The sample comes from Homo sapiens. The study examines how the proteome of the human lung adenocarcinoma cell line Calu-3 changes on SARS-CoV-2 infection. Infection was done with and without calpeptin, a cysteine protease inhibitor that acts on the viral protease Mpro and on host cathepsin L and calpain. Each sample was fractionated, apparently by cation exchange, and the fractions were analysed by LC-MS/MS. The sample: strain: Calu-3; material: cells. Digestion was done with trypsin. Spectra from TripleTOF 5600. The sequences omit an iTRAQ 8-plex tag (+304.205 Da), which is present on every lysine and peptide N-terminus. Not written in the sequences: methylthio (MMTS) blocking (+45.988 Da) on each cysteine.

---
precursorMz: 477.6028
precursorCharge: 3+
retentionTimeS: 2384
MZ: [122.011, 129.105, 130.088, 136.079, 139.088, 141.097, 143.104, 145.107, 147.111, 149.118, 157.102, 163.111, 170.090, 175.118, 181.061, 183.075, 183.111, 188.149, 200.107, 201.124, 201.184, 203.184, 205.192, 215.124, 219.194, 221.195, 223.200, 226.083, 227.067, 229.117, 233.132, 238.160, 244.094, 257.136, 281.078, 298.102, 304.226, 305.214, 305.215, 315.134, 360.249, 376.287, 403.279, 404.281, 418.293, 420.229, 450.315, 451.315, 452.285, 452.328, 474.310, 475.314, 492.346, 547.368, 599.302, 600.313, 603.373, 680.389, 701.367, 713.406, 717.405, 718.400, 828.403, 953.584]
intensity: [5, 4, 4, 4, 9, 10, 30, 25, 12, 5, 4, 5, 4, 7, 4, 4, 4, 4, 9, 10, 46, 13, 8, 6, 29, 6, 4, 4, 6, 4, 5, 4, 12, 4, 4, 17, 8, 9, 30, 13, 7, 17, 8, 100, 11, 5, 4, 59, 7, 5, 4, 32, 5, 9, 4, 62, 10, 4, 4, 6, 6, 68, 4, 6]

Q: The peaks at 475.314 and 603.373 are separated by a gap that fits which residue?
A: It works out to 128.059, which fits glutamine (Q) (residue mass 128.059).

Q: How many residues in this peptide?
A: A total of 7 residues.

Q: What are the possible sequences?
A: VAQDLCK (99%)

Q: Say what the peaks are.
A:
m/z 451.315: y1
m/z 600.313: y2
m/z 404.281: b1
m/z 475.314: b2
m/z 603.373: b3
m/z 718.400: b4
m/z 701.367: b4-NH3
m/z 376.287: a1
m/z 201.124: int DL-CO
m/z 229.117: int DL

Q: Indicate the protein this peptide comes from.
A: Electron transfer flavoprotein subunit alpha, mitochondrial (ETFA, P13804), residues 63 to 69.

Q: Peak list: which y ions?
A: y1 and y2.

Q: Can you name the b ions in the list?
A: b1, b2, b3 and b4.